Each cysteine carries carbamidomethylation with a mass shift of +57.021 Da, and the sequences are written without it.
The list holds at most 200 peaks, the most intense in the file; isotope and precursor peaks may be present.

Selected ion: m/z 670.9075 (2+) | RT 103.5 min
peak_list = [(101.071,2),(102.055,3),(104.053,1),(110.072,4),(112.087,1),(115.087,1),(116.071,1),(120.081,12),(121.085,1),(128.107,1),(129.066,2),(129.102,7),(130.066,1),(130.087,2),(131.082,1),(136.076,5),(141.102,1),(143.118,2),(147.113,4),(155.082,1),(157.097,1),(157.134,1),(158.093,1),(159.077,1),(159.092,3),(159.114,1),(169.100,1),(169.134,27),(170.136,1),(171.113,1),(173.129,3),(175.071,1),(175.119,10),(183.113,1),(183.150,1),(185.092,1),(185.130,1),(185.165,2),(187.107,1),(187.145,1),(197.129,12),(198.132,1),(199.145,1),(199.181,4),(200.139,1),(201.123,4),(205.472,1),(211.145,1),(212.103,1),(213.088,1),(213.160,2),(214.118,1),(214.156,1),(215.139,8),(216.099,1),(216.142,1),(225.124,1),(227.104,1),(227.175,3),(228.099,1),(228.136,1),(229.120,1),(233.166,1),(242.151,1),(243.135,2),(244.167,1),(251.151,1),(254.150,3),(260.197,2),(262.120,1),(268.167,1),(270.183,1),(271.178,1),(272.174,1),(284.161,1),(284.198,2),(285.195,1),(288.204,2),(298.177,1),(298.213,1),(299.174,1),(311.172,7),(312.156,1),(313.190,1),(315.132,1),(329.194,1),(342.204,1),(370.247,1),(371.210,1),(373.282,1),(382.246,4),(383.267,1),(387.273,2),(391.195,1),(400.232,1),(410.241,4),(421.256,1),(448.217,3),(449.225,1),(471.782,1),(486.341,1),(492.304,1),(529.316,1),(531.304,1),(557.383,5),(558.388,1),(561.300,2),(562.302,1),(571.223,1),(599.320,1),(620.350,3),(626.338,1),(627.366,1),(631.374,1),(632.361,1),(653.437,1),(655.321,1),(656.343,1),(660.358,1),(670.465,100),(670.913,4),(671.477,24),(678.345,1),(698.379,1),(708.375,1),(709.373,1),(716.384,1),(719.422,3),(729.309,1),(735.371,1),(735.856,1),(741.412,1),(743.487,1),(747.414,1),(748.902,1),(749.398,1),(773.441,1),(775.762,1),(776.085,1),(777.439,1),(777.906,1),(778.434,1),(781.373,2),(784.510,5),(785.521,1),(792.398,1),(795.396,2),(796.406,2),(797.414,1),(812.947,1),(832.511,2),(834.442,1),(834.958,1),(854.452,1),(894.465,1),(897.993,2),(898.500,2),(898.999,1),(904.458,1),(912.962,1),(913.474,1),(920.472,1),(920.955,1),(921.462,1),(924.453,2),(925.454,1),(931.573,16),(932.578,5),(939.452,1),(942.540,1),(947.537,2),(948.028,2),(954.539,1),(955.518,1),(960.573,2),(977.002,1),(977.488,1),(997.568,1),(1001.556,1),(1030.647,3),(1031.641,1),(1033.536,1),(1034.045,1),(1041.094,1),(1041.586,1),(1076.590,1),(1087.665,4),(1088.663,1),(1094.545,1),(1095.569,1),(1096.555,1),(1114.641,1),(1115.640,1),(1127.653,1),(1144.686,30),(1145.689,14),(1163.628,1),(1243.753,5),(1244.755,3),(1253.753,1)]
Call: PVGGVFNLAVVLR
Reliability: 99%
Molecular formula: C63H105N17O15
Calculated monoisotopic mass: 1339.7976 Da
Intensity explained: 41%
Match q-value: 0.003
Species: Homo sapiens
Specificity: one end was not made by the enzyme
Order not shown by the fragments: N7-L8
Peak annotations: 112.087 imm R-NH3, 120.081 imm F, 121.085 imm F isotope, 129.102 VG-CO internal, 143.118 AV-CO internal, 157.097 VG internal, 157.134 LA-CO internal, 158.093 y1-NH3, 169.134 a2, 170.136 a2 isotope, 171.113 AV internal, 175.119 y1, 185.130 LA internal, 185.165 VL-CO internal, 197.129 b2, 198.132 b2 isotope, 199.145 VV internal, 200.139 NL-CO internal, 213.160 VL internal, 214.118 VGG internal, 228.136 NL internal, 254.150 b3, 262.120 FN internal, 270.183 AVV internal, 271.178 y2-NH3, 284.198 LAV internal, 288.204 y2, 299.174 NLA internal, 311.172 b4, 313.190 VGGV internal, 370.247 y3-NH3, 382.246 a5, 383.267 LAVV internal, 387.273 y3, 410.241 b5, 486.341 y4, 557.383 y5, 558.388 y5 isotope, 653.437 y6-NH3, 784.510 y7, 931.573 y8, 932.578 y8 isotope, 954.539 b10, 1030.647 y9, 1087.665 y10, 1088.663 y10 isotope, 1127.653 y11-NH3, 1144.686 y11, 1145.689 y11 isotope, 1243.753 y12, 1244.755 y12 isotope

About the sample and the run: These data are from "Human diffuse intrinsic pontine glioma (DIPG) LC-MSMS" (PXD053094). In terms of species, the sample is from Homo sapiens. Sample conditions: material: anti-Flag immunoprecipitate from whole-cell lysate; extract: Flag affinity pull-down, SDS-PAGE gel bands. The peptides come from proteins digested with trypsin. Instrument: Q Exactive HF (fragmentation by HCD).